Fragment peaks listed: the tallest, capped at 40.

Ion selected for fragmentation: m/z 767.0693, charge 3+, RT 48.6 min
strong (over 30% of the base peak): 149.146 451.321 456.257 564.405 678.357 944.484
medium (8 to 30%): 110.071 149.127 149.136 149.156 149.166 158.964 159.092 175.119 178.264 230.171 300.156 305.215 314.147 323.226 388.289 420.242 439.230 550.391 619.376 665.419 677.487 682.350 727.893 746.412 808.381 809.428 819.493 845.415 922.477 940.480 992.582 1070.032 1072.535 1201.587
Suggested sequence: [TMTpro]-DSWDK[TMTpro]DVYPEPPSR
Estimated probability: 99%
Chemical formula: C91[13C]14H157N21[15N]4O32
Mass error: +3.6 ppm
Intensity explained: 47%
Organism: Mus musculus
Neutral mass: 2298.186 Da
Peptide ends: one end was not made by the enzyme
Assignments: {"175.119": "y1 +R", "456.257": "y4 +PPS", "682.350": "y6 +PE", "845.415": "y7 +Y", "944.484": "y8 +V", "746.412": "y10(2+) +K[TMTpro]D", "940.480": "y13(2+) +SWD", "420.242": "b1 +[TMTpro]-D", "808.381": "b4 +SWD", "678.357": "b6(2+) +K[TMTpro]D", "727.893": "b7(2+) +V", "809.428": "b8(2+) +Y", "922.477": "b10(2+) +PE", "439.230": "y4-NH3", "159.092": "immonium W", "305.215": "cleaved tag"}

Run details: Organism: Mus musculus. The sample: material: heart. The proteins had been digested by trypsin. The instrument in this experiment was Orbitrap Fusion Lumos; ions were fragmented by HCD.